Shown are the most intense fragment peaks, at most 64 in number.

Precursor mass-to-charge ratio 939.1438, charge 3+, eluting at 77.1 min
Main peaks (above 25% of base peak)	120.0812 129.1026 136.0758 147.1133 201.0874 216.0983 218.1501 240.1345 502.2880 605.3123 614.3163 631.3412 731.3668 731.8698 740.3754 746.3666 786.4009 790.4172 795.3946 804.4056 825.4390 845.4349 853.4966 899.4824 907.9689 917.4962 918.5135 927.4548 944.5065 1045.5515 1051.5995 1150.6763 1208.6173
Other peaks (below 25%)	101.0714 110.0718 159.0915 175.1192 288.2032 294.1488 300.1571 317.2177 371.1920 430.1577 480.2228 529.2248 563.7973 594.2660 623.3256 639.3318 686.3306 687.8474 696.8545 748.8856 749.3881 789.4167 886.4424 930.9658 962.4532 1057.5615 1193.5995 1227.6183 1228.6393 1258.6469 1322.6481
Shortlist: {"[Acetyl]-KPIHHFVGVSTFSQYTVVDENAVAK": 0.85, "none of these": 0.15}
Mods: acetylation on the N-terminus | Elemental formula: C129H195N33O38 | Cleavages seen: 9 of 24 | Protein match: Alcohol dehydrogenase 1C (ADH1C, P00326) | Location: 136-160 | Taxon: Homo sapiens | Stretches of unproven order: K1-Q14, E20-A22
Ion assignments: y8 (845.4349); y10 (1045.5515); imm. F (120.0812); y1-H2O (129.1026); y7 (746.3666); y6-NH3 (614.3163); y11 (1208.6173); y9 (944.5065); imm. Y (136.0758); y2 (218.1501); b13-NH3²⁺ (731.8698); y6 (631.3412); y1 (147.1133); imm. Q (101.0714); int DENA (430.1577); y3 (317.2177); b11-NH3 (1228.6393); imm. H (110.0718)

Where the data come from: The sample was obtained from Homo sapiens. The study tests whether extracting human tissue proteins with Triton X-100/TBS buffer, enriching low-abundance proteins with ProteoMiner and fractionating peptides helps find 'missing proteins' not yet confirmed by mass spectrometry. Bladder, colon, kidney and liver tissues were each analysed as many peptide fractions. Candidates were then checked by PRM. The technique used to fragment the peptides was HCD.